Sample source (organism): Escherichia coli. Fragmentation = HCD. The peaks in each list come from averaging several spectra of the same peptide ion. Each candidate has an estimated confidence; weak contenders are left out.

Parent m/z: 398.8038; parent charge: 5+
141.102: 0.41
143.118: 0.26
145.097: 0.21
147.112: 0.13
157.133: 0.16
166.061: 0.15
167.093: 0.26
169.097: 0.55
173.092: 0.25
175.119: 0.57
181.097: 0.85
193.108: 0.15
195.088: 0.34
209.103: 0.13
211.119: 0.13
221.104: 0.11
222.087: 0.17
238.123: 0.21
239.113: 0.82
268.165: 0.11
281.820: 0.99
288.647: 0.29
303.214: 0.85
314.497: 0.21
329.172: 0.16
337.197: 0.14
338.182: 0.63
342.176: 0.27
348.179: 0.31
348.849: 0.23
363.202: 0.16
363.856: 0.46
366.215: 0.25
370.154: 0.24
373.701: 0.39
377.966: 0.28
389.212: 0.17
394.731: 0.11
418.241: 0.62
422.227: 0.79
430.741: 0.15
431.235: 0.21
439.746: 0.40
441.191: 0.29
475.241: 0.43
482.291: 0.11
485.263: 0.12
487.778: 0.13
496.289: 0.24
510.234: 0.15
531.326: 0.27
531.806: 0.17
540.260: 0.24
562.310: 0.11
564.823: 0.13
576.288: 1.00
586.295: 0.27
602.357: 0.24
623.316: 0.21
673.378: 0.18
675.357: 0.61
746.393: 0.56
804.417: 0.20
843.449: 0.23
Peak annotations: {"internal PA-CO": 141.10, "internal PA": 169.10, "y1": 175.12, "a2": 211.12, "y3(2+)": 238.12, "b2": 239.11, "internal PAV": 268.17, "y7(3+)": 281.82, "y4(2+)": 288.65, "y2": 338.18, "b3": 370.15, "y6(2+)": 373.70, "y7(2+)": 422.23, "b4": 441.19, "y3": 475.24, "b9(2+)": 510.23, "b5": 540.26, "y4": 576.29, "y5": 675.36, "y6": 746.39, "y7": 843.45}
Peptide call: THMAVHPM[Carbamidomethyl]GKPAVTHYR 0.55; THMAVH[Carbamidomethyl]PMGKPAVTHYR 0.40; THMAVHPMGK[Carbamidomethyl]PAVTHYR 0.05
Species: Escherichia coli